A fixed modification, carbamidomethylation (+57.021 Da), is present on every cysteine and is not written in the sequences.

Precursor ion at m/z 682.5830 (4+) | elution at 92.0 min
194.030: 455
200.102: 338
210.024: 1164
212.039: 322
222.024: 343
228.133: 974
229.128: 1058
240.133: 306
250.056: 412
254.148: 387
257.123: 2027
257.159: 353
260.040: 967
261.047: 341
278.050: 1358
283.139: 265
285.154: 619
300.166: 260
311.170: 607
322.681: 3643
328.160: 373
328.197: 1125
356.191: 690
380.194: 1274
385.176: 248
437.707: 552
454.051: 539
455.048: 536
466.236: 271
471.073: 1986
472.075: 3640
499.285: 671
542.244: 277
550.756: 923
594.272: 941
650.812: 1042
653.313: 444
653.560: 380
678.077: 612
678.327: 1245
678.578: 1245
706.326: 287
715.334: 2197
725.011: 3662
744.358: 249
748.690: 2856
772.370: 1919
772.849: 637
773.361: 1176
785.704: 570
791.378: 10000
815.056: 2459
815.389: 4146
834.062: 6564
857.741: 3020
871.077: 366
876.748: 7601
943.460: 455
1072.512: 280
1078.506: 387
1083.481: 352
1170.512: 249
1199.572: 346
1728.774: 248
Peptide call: VGAGAGAAPFREVDEISPEDDQRANR (0.99)
PTMs: none | Theoretical neutral mass: 2726.3008 Da | Bonds covered: 16 of 25 | Measured neutral mass: 2726.303 Da
Peak identities: internal-AGA (200.102), b(3) (228.133), internal-AAP (240.133), internal-GAGA (257.123), a(4) (257.159), b(4) (285.154), y(5)++ (322.681), a(5) (328.197), b(5) (356.191), y(6)++ (380.194), y(7)++ (437.707), b(7)-H2O (466.236), y(9)-NH3++ (542.244), y(9)++ (550.756), y(10)++ (594.272), y(11)++ (650.812), precursor-H2O++++ (678.077), precursor-NH3++++ (678.327), precursor-NH3++++ isotope (678.578), y(12)-H2O++ (706.326), y(12)++ (715.334), y(18)+++ (725.011), y(19)+++ (748.690), y(20)+++ (772.370), y(13)++ (772.849), y(21)+++ (791.378), y(22)+++ (815.056), y(22)+++ isotope (815.389), y(23)+++ (834.062), y(24)+++ (857.741), y(25)+++ (876.748), y(18)-NH3++ (1078.506), y(9)-NH3 (1083.481), y(10)-NH3 (1170.512)

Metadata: The study covers Homo sapiens and Mus musculus. Proteins were proteolysed with trypsin. For these measurements the instrument was Q Exactive.